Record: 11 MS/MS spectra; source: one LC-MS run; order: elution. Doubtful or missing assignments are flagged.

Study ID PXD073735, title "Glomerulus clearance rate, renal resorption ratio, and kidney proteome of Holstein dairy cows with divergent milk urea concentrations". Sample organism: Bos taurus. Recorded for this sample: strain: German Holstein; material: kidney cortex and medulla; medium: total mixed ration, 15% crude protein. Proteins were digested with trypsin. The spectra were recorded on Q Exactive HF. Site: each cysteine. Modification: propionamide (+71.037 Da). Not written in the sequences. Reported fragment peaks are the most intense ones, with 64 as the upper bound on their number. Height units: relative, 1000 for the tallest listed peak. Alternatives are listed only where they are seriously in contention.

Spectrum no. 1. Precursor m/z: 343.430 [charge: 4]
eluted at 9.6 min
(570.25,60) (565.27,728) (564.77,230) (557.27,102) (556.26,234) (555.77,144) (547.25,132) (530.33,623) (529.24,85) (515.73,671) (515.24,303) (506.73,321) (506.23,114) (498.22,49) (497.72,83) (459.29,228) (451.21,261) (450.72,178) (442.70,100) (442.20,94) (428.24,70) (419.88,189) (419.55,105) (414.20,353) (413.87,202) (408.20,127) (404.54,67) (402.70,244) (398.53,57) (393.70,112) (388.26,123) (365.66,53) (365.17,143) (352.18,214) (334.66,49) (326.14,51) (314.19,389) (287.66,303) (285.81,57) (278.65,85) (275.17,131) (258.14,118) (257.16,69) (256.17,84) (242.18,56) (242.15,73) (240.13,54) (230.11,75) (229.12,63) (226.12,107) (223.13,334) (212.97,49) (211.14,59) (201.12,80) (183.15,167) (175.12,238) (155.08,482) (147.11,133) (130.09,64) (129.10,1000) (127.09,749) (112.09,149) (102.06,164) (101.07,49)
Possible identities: no confident match
Neutral mass: 1369.691 Da

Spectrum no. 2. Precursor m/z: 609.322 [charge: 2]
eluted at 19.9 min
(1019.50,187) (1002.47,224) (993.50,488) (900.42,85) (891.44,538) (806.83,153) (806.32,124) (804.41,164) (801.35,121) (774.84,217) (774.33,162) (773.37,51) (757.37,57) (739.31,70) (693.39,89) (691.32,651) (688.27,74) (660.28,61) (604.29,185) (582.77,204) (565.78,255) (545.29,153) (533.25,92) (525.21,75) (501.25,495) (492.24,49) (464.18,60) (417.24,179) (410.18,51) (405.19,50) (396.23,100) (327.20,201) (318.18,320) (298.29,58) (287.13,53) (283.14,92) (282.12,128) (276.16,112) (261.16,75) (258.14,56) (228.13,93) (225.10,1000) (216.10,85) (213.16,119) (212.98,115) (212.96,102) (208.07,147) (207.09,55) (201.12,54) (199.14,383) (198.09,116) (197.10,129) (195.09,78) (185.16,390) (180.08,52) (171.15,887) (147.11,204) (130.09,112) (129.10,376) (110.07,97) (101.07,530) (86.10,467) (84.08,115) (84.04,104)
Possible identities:
1. VVQSISAQQ[Deamidated]EK (prob. 90%)
2. VVQSISAQ[Deamidated]QEK (prob. 10%)
Modifications: deamidation on Q9
Explained intensity: 54%
Bond coverage: 9 of 10
Taxon: Bos taurus
Neutral mass: 1216.629 Da
Peak identities under the best match:
171.15	a(2)
691.32	y(6)
891.44	y(8)
101.07	Q immonium
501.25	y(9)-H2O++
86.10	L/I immonium
199.14	b(2)
129.10	y(1)-H2O
1002.47	y(9)-NH3
147.11	y(1)
327.20	b(3)
1019.50	y(9)
604.29	y(5)
804.41	y(7)
198.09	QS-H2O internal
84.08	K-NH3 immonium
130.09	y(1)-NH3
276.16	y(2)
84.04	E-H2O immonium
396.23	b(4)-H2O
228.13	VQ internal
533.25	y(4)
216.10	QS internal
258.14	y(2)-H2O
201.12	SI internal
287.13	SAQ internal
405.19	y(3)

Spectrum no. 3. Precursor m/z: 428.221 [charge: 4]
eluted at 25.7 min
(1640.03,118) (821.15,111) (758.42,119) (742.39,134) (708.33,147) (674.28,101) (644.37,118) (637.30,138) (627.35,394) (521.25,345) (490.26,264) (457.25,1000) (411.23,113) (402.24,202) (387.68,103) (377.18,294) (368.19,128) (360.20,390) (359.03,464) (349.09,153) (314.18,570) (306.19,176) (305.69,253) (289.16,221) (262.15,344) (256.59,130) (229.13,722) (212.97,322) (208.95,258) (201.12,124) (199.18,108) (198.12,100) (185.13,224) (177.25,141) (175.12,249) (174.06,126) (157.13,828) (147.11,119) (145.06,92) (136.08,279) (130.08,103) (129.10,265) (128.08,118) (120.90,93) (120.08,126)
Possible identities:
1. ALIEHEM[Oxidation]KN[Deamidated]GIPANR (prob. 80%)
Neutral mass: 1708.855 Da
Peak identities:
457.25	y(4)
157.13	a(2)
229.13	y(4)++
314.18	y(6)++
627.35	y(6)
360.20	y(3)
175.12	y(1)
185.13	b(2)
289.16	y(2)
742.39	y(7)

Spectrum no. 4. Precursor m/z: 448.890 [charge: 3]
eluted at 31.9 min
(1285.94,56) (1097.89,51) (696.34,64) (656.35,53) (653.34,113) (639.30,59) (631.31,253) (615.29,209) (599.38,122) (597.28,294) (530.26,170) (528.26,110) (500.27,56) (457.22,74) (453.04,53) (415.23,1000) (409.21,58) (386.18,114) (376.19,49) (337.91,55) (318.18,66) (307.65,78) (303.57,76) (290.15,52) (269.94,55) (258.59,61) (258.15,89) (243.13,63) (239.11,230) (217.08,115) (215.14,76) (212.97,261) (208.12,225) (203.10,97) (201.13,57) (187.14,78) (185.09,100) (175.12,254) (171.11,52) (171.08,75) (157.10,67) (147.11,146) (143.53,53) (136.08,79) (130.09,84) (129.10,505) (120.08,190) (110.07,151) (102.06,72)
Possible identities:
1. THFAASVTDPE[Methyl]R (prob. 90%)
Modifications: methylation on E11
Explained intensity: 57%
Bond coverage: 10 of 11
Taxon: Bos taurus
Neutral mass: 1343.648 Da
Peak identities:
415.23	y(3)
597.28	b(6)-H2O
175.12	y(1)
631.31	y(5)
239.11	b(2)
208.12	y(3)++
615.29	b(6)
120.08	F immonium
530.26	y(4)
110.07	H immonium
217.08	TD internal
386.18	b(3)
528.26	b(5)
258.15	ASV internal
457.22	b(4)
318.18	y(2)
696.34	b(7)-H2O
201.13	VT internal
290.15	FAA internal

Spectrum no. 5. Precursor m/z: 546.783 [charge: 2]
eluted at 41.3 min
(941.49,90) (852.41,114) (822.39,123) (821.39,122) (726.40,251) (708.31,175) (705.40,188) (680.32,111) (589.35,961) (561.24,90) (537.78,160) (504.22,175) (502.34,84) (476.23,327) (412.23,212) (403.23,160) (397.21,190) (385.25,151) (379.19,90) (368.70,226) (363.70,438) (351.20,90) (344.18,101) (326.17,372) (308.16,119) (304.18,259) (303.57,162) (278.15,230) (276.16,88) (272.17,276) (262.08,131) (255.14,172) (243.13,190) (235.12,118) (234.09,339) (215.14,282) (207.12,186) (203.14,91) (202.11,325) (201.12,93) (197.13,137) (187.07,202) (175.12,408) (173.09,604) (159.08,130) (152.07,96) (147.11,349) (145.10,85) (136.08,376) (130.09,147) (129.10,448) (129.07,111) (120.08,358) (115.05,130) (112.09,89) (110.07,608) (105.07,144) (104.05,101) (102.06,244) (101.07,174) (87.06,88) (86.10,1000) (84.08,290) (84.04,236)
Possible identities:
1. EAS[Dehydrated]PHGFLPR (prob. 45%)
2. E[Dehydrated]ASPHGFLPR (prob. 40%)
Neutral mass: 1091.551 Da
Peak identities under the best match:
86.10	L/I immonium
589.35	y(5)
110.07	H immonium
173.09	a(2)
363.70	y(6)++
175.12	y(1)
120.08	F immonium
476.23	a(5)
272.17	y(2)
726.40	y(6)
102.06	a(1)
84.04	E-H2O immonium
412.23	y(7)++
207.12	PH-CO internal
504.22	b(5)
708.31	b(7)
255.14	y(2)-NH3
537.78	precursor-H2O++
385.25	y(3)
822.39	b(8) 13C
821.39	b(8)
235.12	PH internal
680.32	a(7)
561.24	b(6)
112.09	R-NH3 immonium

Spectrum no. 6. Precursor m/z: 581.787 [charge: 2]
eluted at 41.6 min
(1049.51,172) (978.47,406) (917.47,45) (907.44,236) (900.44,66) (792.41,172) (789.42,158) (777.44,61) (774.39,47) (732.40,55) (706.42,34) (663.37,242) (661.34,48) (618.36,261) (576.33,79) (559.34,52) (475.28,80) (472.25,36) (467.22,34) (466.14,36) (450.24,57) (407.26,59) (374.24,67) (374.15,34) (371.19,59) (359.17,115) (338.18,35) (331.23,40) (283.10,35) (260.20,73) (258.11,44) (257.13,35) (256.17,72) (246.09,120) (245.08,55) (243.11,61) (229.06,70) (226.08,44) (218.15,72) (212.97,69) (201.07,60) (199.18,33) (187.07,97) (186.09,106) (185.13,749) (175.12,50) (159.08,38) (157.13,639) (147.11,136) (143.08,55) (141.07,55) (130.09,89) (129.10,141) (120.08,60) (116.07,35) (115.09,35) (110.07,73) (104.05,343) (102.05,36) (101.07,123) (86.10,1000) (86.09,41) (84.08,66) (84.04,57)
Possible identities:
1. MNQGNPFNLK (prob. 99%)
Modifications: none
Explained intensity: 41%
Bond coverage: 7 of 9
Neutral mass: 1161.559 Da
Peak identities:
86.10	L/I immonium
104.05	M immonium
618.36	y(5)
789.42	y(7)
129.10	y(1)-H2O
147.11	y(1)
101.07	Q immonium
246.09	b(2)
359.17	NPF internal
130.09	y(1)-NH3
260.20	y(2)
229.06	b(2)-NH3
374.24	y(3)
900.44	y(8)-NH3
84.08	K-NH3 immonium
120.08	F immonium
84.04	Q-NH3 immonium
732.40	y(6)
917.47	y(8)
472.25	PFNL internal
374.15	b(3)

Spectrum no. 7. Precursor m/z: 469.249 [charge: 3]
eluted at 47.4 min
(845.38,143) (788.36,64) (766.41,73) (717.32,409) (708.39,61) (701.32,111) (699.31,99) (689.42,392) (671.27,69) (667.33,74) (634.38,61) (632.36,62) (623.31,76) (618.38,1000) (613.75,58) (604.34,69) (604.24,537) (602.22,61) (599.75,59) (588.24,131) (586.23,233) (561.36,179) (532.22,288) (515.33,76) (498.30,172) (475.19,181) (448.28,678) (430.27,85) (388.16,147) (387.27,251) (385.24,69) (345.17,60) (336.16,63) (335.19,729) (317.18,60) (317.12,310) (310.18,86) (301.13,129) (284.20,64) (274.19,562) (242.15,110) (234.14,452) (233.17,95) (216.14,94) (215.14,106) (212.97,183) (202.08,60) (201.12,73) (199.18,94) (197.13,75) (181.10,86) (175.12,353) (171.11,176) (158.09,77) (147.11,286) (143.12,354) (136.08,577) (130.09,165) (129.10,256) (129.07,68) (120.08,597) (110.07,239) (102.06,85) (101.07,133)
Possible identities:
1. YH[Oxidation]ASELAGLITSK (prob. 70%)
Neutral mass: 1404.725 Da
Peak identities:
618.38	y(6)
335.19	y(3)
448.28	y(4)
136.08	Y immonium
604.24	b(5)
234.14	y(2)
717.32	b(6)
689.42	y(7)
143.12	GL-CO internal
317.12	b(2)
147.11	y(1)
129.10	y(1)-H2O
110.07	H immonium
586.23	b(5)-H2O
475.19	b(4)
561.36	y(5)
171.11	GL internal
130.09	y(1)-NH3
388.16	b(3)
845.38	b(8)
101.07	AG-CO internal
242.15	LAG internal
215.14	IT internal
699.31	b(6)-H2O
216.14	y(2)-H2O
430.27	y(4)-H2O
102.06	E immonium
197.13	IT-H2O internal
385.24	GLIT internal
129.07	AG internal
284.20	GLI internal
788.36	b(7)
317.18	y(3)-H2O

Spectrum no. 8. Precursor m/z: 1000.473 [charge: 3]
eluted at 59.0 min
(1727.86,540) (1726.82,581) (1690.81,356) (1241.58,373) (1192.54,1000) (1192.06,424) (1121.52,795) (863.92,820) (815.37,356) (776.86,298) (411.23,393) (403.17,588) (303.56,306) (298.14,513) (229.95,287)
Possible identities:
1. LDCIVNNAGYHPPPQWPEETSAQGFR picked at isotope +2 (prob. 90%)
Modifications: only the fixed ones
Explained intensity: 56%
Bond coverage: 7 of 25
Taxon: Bos taurus
Neutral mass: 2998.397 Da (M+2 peak)
Peak identities:
863.92	y(15)++
1121.52	y(10)
403.17	b(3)
1726.82	y(15)
1192.06	y(21)++
1241.58	y(22)++
815.37	y(14)++
1690.81	b(15)

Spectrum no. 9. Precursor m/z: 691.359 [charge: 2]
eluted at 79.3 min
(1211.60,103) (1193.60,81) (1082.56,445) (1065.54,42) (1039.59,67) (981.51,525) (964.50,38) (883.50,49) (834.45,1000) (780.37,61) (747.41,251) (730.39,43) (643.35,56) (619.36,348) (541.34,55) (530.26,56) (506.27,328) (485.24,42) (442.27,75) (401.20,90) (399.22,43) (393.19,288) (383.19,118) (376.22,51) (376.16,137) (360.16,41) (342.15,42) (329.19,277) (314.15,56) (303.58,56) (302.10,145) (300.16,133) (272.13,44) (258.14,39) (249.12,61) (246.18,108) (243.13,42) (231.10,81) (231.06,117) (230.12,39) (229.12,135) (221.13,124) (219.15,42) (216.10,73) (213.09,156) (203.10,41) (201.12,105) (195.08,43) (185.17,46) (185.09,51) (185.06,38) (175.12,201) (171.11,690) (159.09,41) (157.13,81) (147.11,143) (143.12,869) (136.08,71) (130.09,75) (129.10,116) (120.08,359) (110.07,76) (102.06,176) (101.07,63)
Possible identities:
1. GLETFSQLIW[Dioxidation]R (prob. 90%)
Modifications: dioxidation on W10
Explained intensity: 73%
Bond coverage: 9 of 10
Taxon: Bos taurus
Neutral mass: 1380.703 Da
Peak identities:
834.45	y(6)
143.12	a(2)
171.11	b(2)
981.51	y(7)
1082.56	y(8)
120.08	F immonium
619.36	y(4)
506.27	y(3)
393.19	y(2)
747.41	y(5)
175.12	y(1)
102.06	E immonium
213.09	ET-H2O internal
376.16	y(2)-NH3
300.16	b(3)
221.13	TF-CO internal
383.19	b(4)-H2O
1211.60	y(9)
401.20	b(4)
231.10	ET internal
1193.60	y(9)-H2O
216.10	SQ internal
101.07	Q immonium
249.12	TF internal
530.26	b(5)-H2O
730.39	y(5)-NH3
1065.54	y(8)-NH3
243.13	LE internal
159.09	W immonium
203.10	ET-CO internal

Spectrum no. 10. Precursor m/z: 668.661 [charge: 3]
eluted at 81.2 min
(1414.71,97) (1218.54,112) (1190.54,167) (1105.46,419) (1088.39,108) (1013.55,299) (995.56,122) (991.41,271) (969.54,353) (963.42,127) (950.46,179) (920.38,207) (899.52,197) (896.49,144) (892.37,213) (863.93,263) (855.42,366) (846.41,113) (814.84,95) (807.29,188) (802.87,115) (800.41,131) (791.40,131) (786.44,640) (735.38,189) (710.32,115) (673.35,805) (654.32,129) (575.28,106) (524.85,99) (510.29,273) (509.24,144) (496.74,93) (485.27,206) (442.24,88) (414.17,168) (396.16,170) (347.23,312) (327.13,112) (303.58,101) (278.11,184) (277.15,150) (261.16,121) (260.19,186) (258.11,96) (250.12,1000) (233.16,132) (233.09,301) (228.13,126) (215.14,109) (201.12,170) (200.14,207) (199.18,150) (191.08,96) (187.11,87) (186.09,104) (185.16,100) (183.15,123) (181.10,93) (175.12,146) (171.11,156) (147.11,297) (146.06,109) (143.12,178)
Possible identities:
1. NYQEYSLANIIYYSLK + a sodium ion in place of a proton (+21.982 Da) (site open) (prob. 90%)
Taxon: Bos taurus
Neutral mass: 2002.961 Da
Peak identities:
250.12	a(2)
673.35	y(5)
786.44	y(6)
1105.46	b(9)
855.42	y(14)-NH3++
347.23	y(3)
1013.55	y(8)
147.11	y(1)
510.29	y(4)
991.41	b(8)
863.93	y(14)++
892.37	a(7)
200.14	NI-CO internal
920.38	b(7)
899.52	y(7)
807.29	b(6)
260.19	y(2)
278.11	b(2)
201.12	SL internal
414.17	YYS internal
1190.54	a(10)
277.15	IY internal
791.40	y(13)-NH3++
963.42	a(8)
228.13	NI internal
995.56	y(8)-H2O
327.13	YY internal
1218.54	b(10)
186.09	AN internal

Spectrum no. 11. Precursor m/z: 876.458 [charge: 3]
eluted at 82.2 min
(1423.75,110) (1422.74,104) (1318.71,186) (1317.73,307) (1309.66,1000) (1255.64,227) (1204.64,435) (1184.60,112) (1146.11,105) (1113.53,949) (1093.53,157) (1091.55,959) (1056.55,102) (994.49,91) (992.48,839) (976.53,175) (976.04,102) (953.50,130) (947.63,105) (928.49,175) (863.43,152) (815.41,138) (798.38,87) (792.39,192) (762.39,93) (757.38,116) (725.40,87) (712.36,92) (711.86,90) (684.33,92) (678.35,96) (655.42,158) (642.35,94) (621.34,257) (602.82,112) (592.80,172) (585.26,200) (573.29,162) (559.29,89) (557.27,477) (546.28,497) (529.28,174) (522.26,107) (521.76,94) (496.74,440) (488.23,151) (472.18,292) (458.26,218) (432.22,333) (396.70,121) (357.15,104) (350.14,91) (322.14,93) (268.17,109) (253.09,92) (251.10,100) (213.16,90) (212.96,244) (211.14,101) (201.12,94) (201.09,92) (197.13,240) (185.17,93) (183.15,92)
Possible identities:
1. LAASGQQGAASPVAAAALVPDSASFGRR picked at isotope +1 (prob. 35%)
2. LAASGQ[Deamidated]QGAASPVAAAALVPDSASFGRR (prob. 5%)
3. LAASGQQ[Deamidated]GAASPVAAAALVPDSASFGRR (prob. 5%)
Neutral mass: 2626.352 Da (M+1 peak)
Peak identities under the best match:
1091.55	y(10)
992.48	y(9)
546.28	y(10)++
496.74	y(9)++
1204.64	y(11)
488.23	y(9)-NH3++
602.82	y(11)++
1423.75	b(17) 13C
268.17	PVA internal
1422.74	b(17)
762.39	y(7)-H2O